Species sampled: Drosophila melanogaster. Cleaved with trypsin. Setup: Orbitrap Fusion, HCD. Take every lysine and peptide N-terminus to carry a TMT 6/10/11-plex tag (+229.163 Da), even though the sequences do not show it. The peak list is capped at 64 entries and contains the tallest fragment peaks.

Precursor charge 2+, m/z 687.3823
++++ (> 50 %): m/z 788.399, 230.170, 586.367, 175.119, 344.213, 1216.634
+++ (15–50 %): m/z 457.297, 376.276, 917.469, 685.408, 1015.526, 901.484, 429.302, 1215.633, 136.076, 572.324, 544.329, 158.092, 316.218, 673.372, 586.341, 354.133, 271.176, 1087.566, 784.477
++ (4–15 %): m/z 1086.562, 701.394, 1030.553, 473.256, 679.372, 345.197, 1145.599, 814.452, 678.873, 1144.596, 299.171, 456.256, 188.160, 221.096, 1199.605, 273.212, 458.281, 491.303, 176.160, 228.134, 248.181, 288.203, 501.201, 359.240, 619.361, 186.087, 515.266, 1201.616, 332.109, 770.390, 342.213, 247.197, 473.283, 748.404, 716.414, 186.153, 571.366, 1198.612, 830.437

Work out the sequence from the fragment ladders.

The precursor has m/z 687.3823 and charge 2+, which gives a neutral mass of 1372.750 Da.

y series, C-terminal residue first, counted from water plus a proton (19.018):
y1 175.119: +156.101 = R
y2 288.203: +113.084 = L/I
y3 359.240: +71.037 = A
y4 473.283: +114.043 = N
y5 586.367: +113.084 = L/I
y6 701.394: +115.027 = D
y7 830.437: +129.043 = E
y8 917.469: +87.032 = S
y9 1030.553: +113.084 = L/I
Last y ion to whole peptide (MH+): 343.20 = N with the terminal +229.16

Beginning at a proton (1.007), read the b ions from the N-terminus:
b1 344.213: +343.206 = N with the terminal +229.16
b2 457.297: +113.084 = L/I
b3 544.329: +87.032 = S
b4 673.372: +129.043 = E
b5 788.399: +115.027 = D
b6 901.484: +113.085 = L/I
b7 1015.526: +114.042 = N
b8 1086.562: +71.036 = A
The whole peptide (MH+ - H2O) lies 269.18 above the last b ion, matching a gap (could be L/I + R, in either order)

Calculated mass 1372.751 Da; matched peptide NISEDLNALR. These steps cannot tell L from I.

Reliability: 99%
Interpreted peaks: 158.09 is y1-17, 175.12 is y1, 186.09 is int. NA, 228.13 is int. LN, 230.17 is tag ion, 271.18 is y2-17, 288.20 is y2, 299.17 is int. LNA, 316.22 is a1, 332.11 is int. SED, 342.21 is y3-17, 344.21 is b1, 359.24 is y3, 429.30 is a2, 456.26 is y4-17, 457.30 is b2, 473.28 is y4, 544.33 is b3, 586.37 is y5, 673.37 is b4, 678.87 is precursor-17^2, 679.37 is precursor-17^2 13C, 701.39 is y6, 770.39 is b5-18, 788.40 is b5, 830.44 is y7, 901.48 is b6, 917.47 is y8, 1015.53 is b7, 1030.55 is y9, 1086.56 is b8, 1087.57 is b8 13C